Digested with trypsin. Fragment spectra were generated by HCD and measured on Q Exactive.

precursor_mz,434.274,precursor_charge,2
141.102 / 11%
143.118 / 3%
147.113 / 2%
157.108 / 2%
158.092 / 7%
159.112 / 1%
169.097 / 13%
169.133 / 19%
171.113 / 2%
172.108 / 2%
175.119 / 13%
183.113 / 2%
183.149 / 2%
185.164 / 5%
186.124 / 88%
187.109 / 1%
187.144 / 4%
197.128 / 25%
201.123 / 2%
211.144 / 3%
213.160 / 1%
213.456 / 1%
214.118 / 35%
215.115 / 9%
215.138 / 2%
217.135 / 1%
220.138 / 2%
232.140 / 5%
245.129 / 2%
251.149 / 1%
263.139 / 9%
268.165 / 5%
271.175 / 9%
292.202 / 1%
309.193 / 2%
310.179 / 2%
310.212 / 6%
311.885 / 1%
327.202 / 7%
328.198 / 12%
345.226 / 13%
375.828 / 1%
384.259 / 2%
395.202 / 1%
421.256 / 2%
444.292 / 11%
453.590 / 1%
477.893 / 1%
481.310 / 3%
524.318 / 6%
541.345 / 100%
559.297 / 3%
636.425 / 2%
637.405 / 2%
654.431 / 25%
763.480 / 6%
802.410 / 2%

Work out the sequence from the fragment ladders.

The 2+ precursor ion, m/z 434.274, has neutral mass 866.533 Da.

y fragments, read from the C-terminus, starting with one water and one proton (19.018):
y1 175.119: +156.101 = R
y2 232.140: +57.021 = G
y3 345.226: +113.086 = L/I
y4 444.292: +99.066 = V
y5 541.345: +97.053 = P
y6 654.431: +113.086 = L/I
Going from the last y ion to the whole peptide (MH+): 213.11 = a gap that fits G + R, or N + V (order open)

b series | from N-terminus | start H+ (1.007):
b2 214.118: +213.111 = a gap that fits G + R, or N + V (order open)
b3 327.202: +113.084 = L/I

Sequence with mass gaps: <gap 213.111>LPVLGR. L stands for leucine or isoleucine, which have the same mass.

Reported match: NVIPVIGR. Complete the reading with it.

213.111 = NV (calculated 213.111)
Whole peptide: calculated 866.534 Da, measured 866.533.

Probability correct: 99%
Matched peaks:
143.118 int IG-CO
157.108 y1-H2O
158.092 y1-NH3
169.133 int PV-CO
171.113 int IG
175.119 y1
183.149 int IP-CO
185.164 int VI-CO
186.124 a2
197.128 int PV
211.144 int IP
213.160 int VI
214.118 b2
215.115 y2-NH3
232.140 y2
271.175 y5++
309.193 b3-H2O
310.179 b3-NH3
310.212 int VIP
327.202 b3
328.198 y3-NH3
345.226 y3
444.292 y4
524.318 y5-NH3
541.345 y5
637.405 y6-NH3
654.431 y6